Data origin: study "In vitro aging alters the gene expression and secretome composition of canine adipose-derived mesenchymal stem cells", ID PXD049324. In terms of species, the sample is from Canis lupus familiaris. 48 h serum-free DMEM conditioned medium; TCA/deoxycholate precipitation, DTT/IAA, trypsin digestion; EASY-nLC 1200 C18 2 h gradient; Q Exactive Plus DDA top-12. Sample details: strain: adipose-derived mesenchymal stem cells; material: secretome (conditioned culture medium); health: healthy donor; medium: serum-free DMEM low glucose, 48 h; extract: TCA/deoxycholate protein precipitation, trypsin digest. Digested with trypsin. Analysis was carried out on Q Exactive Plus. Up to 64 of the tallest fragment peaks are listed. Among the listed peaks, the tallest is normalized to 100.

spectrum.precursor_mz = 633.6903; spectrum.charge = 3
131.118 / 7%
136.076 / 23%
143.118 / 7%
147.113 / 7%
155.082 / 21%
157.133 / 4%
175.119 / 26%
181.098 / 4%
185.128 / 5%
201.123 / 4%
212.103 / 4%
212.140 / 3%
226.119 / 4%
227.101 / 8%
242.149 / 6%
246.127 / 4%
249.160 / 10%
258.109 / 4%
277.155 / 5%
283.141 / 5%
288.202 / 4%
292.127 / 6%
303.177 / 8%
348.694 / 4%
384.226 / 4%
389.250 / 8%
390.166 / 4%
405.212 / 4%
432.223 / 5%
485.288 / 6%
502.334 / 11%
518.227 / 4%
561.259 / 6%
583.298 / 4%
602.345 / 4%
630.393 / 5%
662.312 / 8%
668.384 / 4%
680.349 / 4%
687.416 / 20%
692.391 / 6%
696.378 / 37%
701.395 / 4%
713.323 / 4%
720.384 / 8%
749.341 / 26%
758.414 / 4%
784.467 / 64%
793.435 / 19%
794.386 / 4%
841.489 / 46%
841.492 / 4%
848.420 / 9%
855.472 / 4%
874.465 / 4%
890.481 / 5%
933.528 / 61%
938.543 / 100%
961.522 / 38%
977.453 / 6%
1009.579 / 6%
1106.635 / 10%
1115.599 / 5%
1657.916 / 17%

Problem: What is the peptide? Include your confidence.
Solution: LQSRPGGPPAPGPGQLTLR
Estimated probability: 0.99

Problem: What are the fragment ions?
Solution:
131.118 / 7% unknown
136.076 / 23% unknown
143.118 / 7% unknown
147.113 / 7% unknown
155.082 / 21% int(PG)
157.133 / 4% unknown
175.119 / 26% y1
181.098 / 4% unknown
185.128 / 5% unknown
201.123 / 4% unknown
212.103 / 4% int(PGG)
212.140 / 3% unknown
226.119 / 4% int(APG)
227.101 / 8% unknown
242.149 / 6% b2
246.127 / 4% unknown
249.160 / 10% unknown
258.109 / 4% unknown
277.155 / 5% unknown
283.141 / 5% int(PGQ)
288.202 / 4% y2
292.127 / 6% unknown
303.177 / 8% unknown
348.694 / 4% b7 2+
384.226 / 4% y7-NH3 2+
389.250 / 8% y3
390.166 / 4% unknown
405.212 / 4% unknown
432.223 / 5% unknown
485.288 / 6% b4
502.334 / 11% y4
518.227 / 4% unknown
561.259 / 6% unknown
583.298 / 4% unknown
602.345 / 4% y12 2+
630.393 / 5% y5
662.312 / 8% unknown
668.384 / 4% a7
680.349 / 4% unknown
687.416 / 20% y6
692.391 / 6% unknown
696.378 / 37% b7
701.395 / 4% unknown
713.323 / 4% unknown
720.384 / 8% unknown
749.341 / 26% unknown
758.414 / 4% unknown
784.467 / 64% y7
793.435 / 19% b8
794.386 / 4% unknown
841.489 / 46% y8
841.492 / 4% unknown
848.420 / 9% unknown
855.472 / 4% unknown
874.465 / 4% unknown
890.481 / 5% b9
933.528 / 61% a10
938.543 / 100% y9
961.522 / 38% b10
977.453 / 6% unknown
1009.579 / 6% y10
1106.635 / 10% y11
1115.599 / 5% b12
1657.916 / 17% y17